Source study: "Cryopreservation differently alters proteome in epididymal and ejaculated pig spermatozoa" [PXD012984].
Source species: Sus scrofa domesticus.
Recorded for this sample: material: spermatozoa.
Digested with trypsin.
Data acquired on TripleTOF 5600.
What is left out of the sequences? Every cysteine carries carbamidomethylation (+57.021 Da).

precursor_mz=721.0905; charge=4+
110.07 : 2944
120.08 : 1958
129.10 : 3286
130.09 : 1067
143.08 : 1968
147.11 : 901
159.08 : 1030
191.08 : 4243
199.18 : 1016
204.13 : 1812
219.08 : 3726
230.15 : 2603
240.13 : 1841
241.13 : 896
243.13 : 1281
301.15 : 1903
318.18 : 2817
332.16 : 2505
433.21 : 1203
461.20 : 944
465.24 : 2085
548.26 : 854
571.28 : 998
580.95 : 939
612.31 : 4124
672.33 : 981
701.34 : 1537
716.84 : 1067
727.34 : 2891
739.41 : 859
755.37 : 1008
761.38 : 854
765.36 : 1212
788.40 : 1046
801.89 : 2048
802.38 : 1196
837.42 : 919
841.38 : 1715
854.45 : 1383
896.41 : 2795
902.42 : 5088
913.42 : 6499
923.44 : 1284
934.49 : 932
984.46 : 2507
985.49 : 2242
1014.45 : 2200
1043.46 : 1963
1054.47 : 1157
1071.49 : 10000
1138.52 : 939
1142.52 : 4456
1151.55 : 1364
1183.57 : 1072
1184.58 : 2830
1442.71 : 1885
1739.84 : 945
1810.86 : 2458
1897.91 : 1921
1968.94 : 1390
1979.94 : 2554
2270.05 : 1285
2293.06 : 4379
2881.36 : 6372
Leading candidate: SMLEKPTDGREVVCHASAWDFFNGK
Chance of being right: 99%
Calculated mass: 2880.3323 Da
Precursor error: +0.2 ppm
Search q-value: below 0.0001
Neutral mass: 2880.333 Da
Residues the ladder does not order: S1-M2, P6-D8, G9-V12
Fragment annotation:
110.07 : 2944 imm(H)
120.08 : 1958 imm(F)
129.10 : 3286 y1-H2O
130.09 : 1067 unassigned
143.08 : 1968 unassigned
147.11 : 901 y1
159.08 : 1030 unassigned
191.08 : 4243 a2
199.18 : 1016 unassigned
204.13 : 1812 y2
219.08 : 3726 b2
230.15 : 2603 unassigned
240.13 : 1841 unassigned
241.13 : 896 unassigned
243.13 : 1281 internal-LE
301.15 : 1903 y3-NH3
318.18 : 2817 y3
332.16 : 2505 b3
433.21 : 1203 a4
461.20 : 944 b4
465.24 : 2085 y4
548.26 : 854 unassigned
571.28 : 998 b5-H2O
580.95 : 939 unassigned
612.31 : 4124 y5
672.33 : 981 b12^2
701.34 : 1537 unassigned
716.84 : 1067 p-NH3^4
727.34 : 2891 y6
739.41 : 859 unassigned
755.37 : 1008 unassigned
761.38 : 854 unassigned
765.36 : 1212 unassigned
788.40 : 1046 unassigned
801.89 : 2048 b14^2
802.38 : 1196 unassigned
837.42 : 919 unassigned
841.38 : 1715 unassigned
854.45 : 1383 unassigned
896.41 : 2795 y7-NH3
902.42 : 5088 b8
913.42 : 6499 y7
923.44 : 1284 unassigned
934.49 : 932 unassigned
984.46 : 2507 y8
985.49 : 2242 unassigned
1014.45 : 2200 unassigned
1043.46 : 1963 unassigned
1054.47 : 1157 y9-NH3
1071.49 : 10000 y9
1138.52 : 939 y20-NH3^2
1142.52 : 4456 y10
1151.55 : 1364 unassigned
1183.57 : 1072 unassigned
1184.58 : 2830 unassigned
1442.71 : 1885 b13
1739.84 : 945 b15
1810.86 : 2458 b16
1897.91 : 1921 b17
1968.94 : 1390 b18
1979.94 : 2554 y17
2270.05 : 1285 b20
2293.06 : 4379 y20
2881.36 : 6372 unassigned